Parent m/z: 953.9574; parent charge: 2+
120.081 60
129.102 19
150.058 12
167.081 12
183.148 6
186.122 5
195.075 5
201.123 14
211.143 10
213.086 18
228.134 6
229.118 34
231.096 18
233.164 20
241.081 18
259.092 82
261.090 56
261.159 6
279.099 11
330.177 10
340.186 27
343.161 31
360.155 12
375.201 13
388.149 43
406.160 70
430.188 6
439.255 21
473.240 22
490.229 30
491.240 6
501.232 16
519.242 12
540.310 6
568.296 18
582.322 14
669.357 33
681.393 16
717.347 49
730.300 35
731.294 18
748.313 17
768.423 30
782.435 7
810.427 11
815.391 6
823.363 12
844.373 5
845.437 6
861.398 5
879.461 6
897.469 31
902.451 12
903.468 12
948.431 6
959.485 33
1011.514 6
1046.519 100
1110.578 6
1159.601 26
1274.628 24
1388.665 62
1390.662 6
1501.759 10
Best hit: EEFINDISGGKPLEVEM
Match confidence: firm, 99%
Mods: none
Chemical formula: C83H131N19O30S
Calculated mass: 1905.9030 Da
Bond coverage: 11 of 16
Species: Homo sapiens
Order not fixed by the main ion series: P12-V15
Marked peaks: 150.058 y1, 279.099 y2, 717.347 y6, 845.437 y7, 959.485 y9, 1046.519 y10, 1159.601 y11, 1274.628 y12, 1388.665 y13, 1501.759 y14, 259.092 b2, 406.160 b3, 519.242 b4, 748.313 b6, 861.398 b7, 948.431 b8, 261.090 y2-H2O, 360.155 y3-H2O, 241.081 b2-H2O, 388.149 b3-H2O, 501.232 b4-H2O, 730.300 b6-H2O, 731.294 b6-NH3, 844.373 b7-NH3, 231.096 a2, 183.148 int. PL-CO, 186.122 int. GK, 201.123 int. IS, 211.143 int. PL, 228.134 int. IN, 229.118 int. DI, 233.164 int. FI-CO, 261.159 int. FI, 330.177 int. SGGK, 340.186 int. PLE, 343.161 int. IND, 375.201 int. FIN, 439.255 int. PLEV, 490.229 int. FIND, 568.296 int. PLEVE, 120.081 imm(F)

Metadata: Species of origin: Homo sapiens. Ions fragmented via HCD.